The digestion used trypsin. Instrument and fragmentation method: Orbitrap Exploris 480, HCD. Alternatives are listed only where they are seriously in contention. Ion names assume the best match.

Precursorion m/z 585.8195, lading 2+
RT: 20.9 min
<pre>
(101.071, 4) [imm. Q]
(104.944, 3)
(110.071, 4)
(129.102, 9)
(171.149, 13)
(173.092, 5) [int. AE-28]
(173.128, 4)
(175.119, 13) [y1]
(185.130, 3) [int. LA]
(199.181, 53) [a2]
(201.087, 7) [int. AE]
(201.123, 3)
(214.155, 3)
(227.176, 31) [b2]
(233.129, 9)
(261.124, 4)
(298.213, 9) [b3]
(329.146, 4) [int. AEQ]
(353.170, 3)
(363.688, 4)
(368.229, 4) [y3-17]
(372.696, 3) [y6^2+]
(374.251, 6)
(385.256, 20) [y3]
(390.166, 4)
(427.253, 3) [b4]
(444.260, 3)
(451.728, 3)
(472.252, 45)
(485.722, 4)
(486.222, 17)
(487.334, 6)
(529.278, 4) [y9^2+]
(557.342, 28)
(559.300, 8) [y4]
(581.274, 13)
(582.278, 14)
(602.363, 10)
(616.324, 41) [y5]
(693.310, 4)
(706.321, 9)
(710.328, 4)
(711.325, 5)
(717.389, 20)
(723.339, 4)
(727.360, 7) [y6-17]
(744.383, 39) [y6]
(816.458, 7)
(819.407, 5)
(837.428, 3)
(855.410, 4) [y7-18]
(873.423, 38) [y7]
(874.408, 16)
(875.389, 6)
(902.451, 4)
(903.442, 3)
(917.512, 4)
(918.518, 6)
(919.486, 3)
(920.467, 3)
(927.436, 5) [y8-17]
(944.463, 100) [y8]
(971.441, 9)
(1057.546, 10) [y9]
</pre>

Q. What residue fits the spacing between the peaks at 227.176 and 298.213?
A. The residue matching the gap of 71.037 is alanine (A), residue mass 71.037.

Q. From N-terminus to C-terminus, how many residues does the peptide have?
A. Its length is 10 residues.

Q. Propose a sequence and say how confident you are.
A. LLAEQGC[+71.0371]PLR
Assignment confidence: fairly high